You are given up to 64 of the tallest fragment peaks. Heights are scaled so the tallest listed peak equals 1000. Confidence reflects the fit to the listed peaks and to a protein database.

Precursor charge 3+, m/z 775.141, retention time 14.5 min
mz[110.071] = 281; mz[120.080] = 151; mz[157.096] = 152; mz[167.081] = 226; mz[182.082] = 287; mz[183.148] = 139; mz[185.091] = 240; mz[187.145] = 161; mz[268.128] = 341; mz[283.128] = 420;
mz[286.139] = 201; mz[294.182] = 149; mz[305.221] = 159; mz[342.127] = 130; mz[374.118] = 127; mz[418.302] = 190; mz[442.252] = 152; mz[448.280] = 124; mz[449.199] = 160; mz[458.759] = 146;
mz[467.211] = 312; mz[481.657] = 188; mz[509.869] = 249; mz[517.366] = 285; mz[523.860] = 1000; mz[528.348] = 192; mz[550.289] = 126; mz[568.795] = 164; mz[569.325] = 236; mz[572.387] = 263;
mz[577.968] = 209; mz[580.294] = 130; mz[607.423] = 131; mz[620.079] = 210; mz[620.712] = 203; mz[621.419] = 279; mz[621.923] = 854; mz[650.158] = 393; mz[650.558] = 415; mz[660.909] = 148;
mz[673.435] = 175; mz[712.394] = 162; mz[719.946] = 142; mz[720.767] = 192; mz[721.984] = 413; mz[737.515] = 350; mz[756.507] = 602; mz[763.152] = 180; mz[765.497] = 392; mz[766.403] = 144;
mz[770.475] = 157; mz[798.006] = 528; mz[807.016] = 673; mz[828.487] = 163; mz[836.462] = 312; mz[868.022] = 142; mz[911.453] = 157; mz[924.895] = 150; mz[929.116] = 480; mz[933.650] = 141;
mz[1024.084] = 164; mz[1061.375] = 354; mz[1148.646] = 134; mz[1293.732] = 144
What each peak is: 182.082 (y1 +Y); 283.128 (y2 +T); 467.211 (y4 +PS); 580.294 (y5 +L); 737.515 (b1 +(tmtpro)-K(tmtpro)); 933.650 (b3 +PV); 523.860 (b4^2 +I); 572.387 (b5^2 +P); 621.923 (b6^2 +V); 721.984 (b8^2 +LS); 765.497 (b9^2 +S); 929.116 (b12^2 +TIL); 449.199 (y4-H2O); 756.507 (b9-H2O^2); 807.016 (b10-H2O^2); 268.128 (internal PST-H2O); 286.139 (internal PST)
Call: (tmtpro)-K(tmtpro)PVIPVLSSTILPSTY
Estimated confidence: 99%
Theoretical neutral mass: 2322.4060 Da; Share of listed intensity explained: 43%; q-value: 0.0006; Protein match: Phosphoinositide 3-kinase regulatory subunit 4 (PIK3R4, Q99570); Residues: 918-933; Measured neutral mass: 2322.401 Da; Specificity: one end was not made by the enzyme

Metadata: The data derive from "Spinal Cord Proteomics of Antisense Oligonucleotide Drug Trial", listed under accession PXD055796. The biological material was derived from Homo sapiens. Sample conditions: run type: fraction series; material: spinal cord tissue; extract: high-pH reversed-phase peptide fraction; fraction: 55. Digestion enzyme: trypsin. For these measurements the instrument was Orbitrap Astral and fragmentation was done by HCD.